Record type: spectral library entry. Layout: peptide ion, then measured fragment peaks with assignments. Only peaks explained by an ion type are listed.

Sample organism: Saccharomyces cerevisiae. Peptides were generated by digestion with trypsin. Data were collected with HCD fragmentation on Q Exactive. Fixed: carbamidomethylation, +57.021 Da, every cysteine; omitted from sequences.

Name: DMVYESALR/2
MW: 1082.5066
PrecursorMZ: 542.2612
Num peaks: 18
136.08 187 imm Y
158.09 34 y(1)-NH3
175.12 137 y(1)
219.08 814 a(2)
235.14 86 int. VY-CO
247.07 675 b(2)
263.14 30 int. VY
265.12 28 int. YE-CO
271.18 39 y(2)-NH3
293.11 53 int. YE
346.14 85 b(3)
359.24 35 y(3)
446.27 325 y(4)
557.30 36 y(5)-H2O
575.31 359 y(5)
721.35 32 y(6)-NH3
738.38 999 y(6)
837.44 424 y(7)
Est. probability: 0.99

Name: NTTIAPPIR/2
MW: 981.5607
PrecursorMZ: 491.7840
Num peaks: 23
169.10 42 int. AP
175.12 219 y(1)
187.14 139 int. TI-CO
188.10 251 a(2)
197.13 49 int. TI-H2O
198.09 66 b(2)-H2O
199.07 103 b(2)-NH3
215.14 45 int. TI
216.10 406 b(2)
241.66 96 y(4)++
268.16 115 int. TIA-H2O
286.17 36 int. TIA
299.13 336 b(3)-H2O
308.19 21 int. PPI
368.23 55 y(3)-NH3
385.25 72 y(3)
412.22 76 b(4)-H2O
465.28 214 y(4)-NH3
482.30 900 y(4)
536.32 47 y(5)-NH3
553.34 999 y(5)
666.42 580 y(6)
767.47 643 y(7)
Est. probability: 0.90

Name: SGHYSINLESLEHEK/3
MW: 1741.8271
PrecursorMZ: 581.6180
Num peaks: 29
129.10 492 y(1)-H2O
130.09 148 y(1)-NH3
136.08 625 imm Y
147.11 383 y(1)
173.13 283 int. SI-CO
201.12 294 int. SI
215.14 79 int. LE-CO
243.13 91 int. LE
251.10 86 int. YS
258.14 85 y(2)-H2O
267.11 429 int. EH
282.12 465 b(3)
371.66 90 b(7)-NH3++
380.17 108 b(7)++
413.21 570 y(3)
445.18 132 b(4)
524.24 118 y(4)-H2O
532.21 273 b(5)
542.26 151 y(4)
627.29 284 b(6)-H2O
645.29 120 b(6)
655.34 267 y(5)
742.32 84 b(7)-NH3
742.37 999 y(6)
759.34 679 b(7)
853.40 105 y(7)-H2O
854.41 115 b(8)-H2O
871.41 464 y(7)
984.50 95 y(8)
Est. probability: 0.99

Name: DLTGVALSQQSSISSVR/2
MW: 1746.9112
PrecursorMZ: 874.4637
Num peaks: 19
159.08 47 int. TG
175.12 331 y(1)
201.12 177 a(2)
229.12 110 b(2)
258.14 133 int. TGV
330.16 99 b(3)
369.17 133 b(4)-H2O
387.18 93 b(4)
448.25 303 y(4)
458.26 85 a(5)
486.25 125 b(5)
539.28 137 b(6)-H2O
557.29 107 b(6)
735.40 176 y(7)
863.45 269 y(8)
991.51 341 y(9)
1078.54 901 y(10)
1191.63 472 y(11)
1262.66 999 y(12)
Est. probability: 0.99